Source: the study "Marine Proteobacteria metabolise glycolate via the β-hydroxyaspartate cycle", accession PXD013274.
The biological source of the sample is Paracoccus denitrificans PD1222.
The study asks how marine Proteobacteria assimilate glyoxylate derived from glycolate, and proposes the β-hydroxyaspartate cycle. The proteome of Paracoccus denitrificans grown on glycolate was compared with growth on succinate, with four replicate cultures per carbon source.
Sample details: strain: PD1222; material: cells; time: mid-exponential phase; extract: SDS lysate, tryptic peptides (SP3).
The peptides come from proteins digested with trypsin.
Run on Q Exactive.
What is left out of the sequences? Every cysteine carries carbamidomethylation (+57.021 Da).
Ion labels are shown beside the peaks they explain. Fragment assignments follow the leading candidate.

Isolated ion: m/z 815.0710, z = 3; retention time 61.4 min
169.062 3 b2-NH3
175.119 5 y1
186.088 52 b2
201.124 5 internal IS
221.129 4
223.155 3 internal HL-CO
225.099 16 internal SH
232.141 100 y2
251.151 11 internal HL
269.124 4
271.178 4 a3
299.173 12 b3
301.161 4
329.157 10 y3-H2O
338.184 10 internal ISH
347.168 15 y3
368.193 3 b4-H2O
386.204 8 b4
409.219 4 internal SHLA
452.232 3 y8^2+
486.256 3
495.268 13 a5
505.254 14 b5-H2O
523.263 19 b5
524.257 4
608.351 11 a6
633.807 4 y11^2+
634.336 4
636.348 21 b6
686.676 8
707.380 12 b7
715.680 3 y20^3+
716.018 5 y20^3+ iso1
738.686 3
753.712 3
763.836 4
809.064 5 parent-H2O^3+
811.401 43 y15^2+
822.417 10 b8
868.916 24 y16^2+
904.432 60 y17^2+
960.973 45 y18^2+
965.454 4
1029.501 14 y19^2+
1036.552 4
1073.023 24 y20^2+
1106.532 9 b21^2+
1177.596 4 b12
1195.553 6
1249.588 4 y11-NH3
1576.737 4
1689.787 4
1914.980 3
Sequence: ANISHLADGQAVSFEIETGRDGR
Confidence in the match: near certain
Modifications: none
Chemical formula: C102H163N33O37
Theoretical neutral mass: 2442.1888 Da
Precursor error: +1.0 ppm
Matched intensity: 90%
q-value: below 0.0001
Protein: Cold-shock DNA-binding protein family (Pden_3653, A1B876)
Neutral mass: 2442.191 Da